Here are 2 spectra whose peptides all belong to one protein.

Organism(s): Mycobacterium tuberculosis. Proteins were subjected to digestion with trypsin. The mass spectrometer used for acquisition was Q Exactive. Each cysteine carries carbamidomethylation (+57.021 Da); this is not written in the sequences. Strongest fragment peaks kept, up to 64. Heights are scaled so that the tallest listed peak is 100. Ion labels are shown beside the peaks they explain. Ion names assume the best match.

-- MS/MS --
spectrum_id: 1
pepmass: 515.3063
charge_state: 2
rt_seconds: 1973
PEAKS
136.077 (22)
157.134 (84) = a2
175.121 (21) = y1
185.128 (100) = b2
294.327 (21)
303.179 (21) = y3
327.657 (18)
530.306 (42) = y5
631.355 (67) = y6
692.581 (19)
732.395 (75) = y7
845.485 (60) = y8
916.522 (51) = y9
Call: IALTTLNAGR
Posterior probability: 99%

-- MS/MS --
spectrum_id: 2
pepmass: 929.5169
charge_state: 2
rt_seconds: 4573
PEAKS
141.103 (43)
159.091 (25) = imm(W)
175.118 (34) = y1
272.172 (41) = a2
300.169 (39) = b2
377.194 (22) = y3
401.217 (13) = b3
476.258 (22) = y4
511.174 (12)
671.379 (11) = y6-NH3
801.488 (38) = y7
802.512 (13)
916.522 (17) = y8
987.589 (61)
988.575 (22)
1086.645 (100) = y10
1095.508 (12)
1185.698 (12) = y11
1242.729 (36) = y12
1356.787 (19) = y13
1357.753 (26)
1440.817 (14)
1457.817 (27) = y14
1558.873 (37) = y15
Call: LWTTNGVVADLLVVMAR
Posterior probability: 99%

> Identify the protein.
Probable acyl-CoA dehydrogenase FadE10 (fadE10, P9WQF7).

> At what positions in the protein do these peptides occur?
LWTTNGVVADLLVVMAR (202-218), IALTTLNAGR (282-291).

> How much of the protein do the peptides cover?
Residue count: 27 covered of 650 total (4%).